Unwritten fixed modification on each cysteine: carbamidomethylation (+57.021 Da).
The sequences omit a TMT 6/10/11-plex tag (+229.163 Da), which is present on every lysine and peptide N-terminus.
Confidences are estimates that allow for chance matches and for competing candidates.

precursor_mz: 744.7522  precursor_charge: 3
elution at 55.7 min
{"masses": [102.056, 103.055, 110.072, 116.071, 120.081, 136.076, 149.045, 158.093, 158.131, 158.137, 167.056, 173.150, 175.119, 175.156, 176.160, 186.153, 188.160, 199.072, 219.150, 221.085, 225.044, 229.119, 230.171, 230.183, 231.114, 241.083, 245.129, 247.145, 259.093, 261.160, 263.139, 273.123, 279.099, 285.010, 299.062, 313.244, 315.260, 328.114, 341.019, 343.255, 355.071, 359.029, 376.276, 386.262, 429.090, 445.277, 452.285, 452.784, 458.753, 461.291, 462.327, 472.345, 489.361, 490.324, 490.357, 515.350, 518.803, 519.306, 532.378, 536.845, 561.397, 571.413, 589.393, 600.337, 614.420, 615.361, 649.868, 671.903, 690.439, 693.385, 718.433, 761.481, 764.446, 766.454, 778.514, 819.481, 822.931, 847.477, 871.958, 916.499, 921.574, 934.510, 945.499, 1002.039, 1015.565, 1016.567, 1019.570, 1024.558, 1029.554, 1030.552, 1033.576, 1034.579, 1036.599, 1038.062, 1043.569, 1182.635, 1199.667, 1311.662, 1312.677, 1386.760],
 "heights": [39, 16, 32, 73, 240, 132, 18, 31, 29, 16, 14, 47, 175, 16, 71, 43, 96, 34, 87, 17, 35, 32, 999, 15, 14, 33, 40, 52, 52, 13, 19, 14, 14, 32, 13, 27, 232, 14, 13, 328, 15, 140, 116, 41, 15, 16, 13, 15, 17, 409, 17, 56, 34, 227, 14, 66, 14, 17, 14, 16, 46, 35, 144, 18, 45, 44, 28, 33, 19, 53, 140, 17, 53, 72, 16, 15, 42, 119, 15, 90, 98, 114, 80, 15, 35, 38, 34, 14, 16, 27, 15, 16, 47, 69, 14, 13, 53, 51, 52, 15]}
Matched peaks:
175.119 → y1+ +R
532.378 → y2+ +K
778.514 → y4+ +FV
921.574 → y5+ +E(me)
461.291 → y5++
1036.599 → y6+ +D
518.803 → y6++
1199.667 → y7+ +Y
600.337 → y7++
649.868 → y8++ +V
693.385 → y9++ +S
871.958 → y12++ +VEE
945.499 → y13++ +F
343.255 → b1+ +I
490.324 → b2+ +F
589.393 → b3+ +V
718.433 → b4+ +E
847.477 → b5+ +E
934.510 → b6+ +S
1033.576 → b7+ +V
1311.662 → b9+ +YD
158.093 → y1-NH3+
515.350 → y2-NH3+
614.420 → y3-NH3+
761.481 → y4-NH3+
452.285 → y5-H2O++
1019.570 → y6-NH3+
1182.635 → y7-NH3+
916.499 → b6-H2O+
1015.565 → b7-H2O+
315.260 → a1+
462.327 → a2+
561.397 → a3+
690.439 → a4+
819.481 → a5+
219.150 → int. FV-CO
229.119 → int. VE
241.083 → int. EE-H2O
247.145 → int. FV
259.093 → int. EE
263.139 → int. VY
279.099 → int. YD
102.056 → imm. E
120.081 → imm. F
136.076 → imm. Y
230.171 → tag ion
452.784 → y5-H2O++ M+1
519.306 → y6++ M+1
1016.567 → b7-H2O+ M+1
1034.579 → b7+ M+1
Possible identities:
1. IFVEESVYDE(me)FVKR 90%
Mods: methylation on E10
Calculated mass: 2231.2244 Da
Precursor error: +4.7 ppm
Explained intensity: 73%
Cleavages seen: 12 of 13
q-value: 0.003
Protein: Aldehyde dehydrogenase 1A1 (Aldh1a1, P24549)
Residues: 309-322
Taxon: Mus musculus
Observed mass: 2231.235 Da

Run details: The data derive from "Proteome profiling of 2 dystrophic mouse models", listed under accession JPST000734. The sample was prepared from Mus musculus. Sample details: strain: C57BL/6 background; material: tibialis anterior muscle; health: mixed: healthy and Duchenne muscular dystrophy models; time: 80 weeks of age; multiplexed genotypes: wild type, mdx, mdx52 (3 mice each); fraction: IEF fraction 66. The proteins had been digested by trypsin. Instrument used: Q Exactive. Fragmentation used: HCD.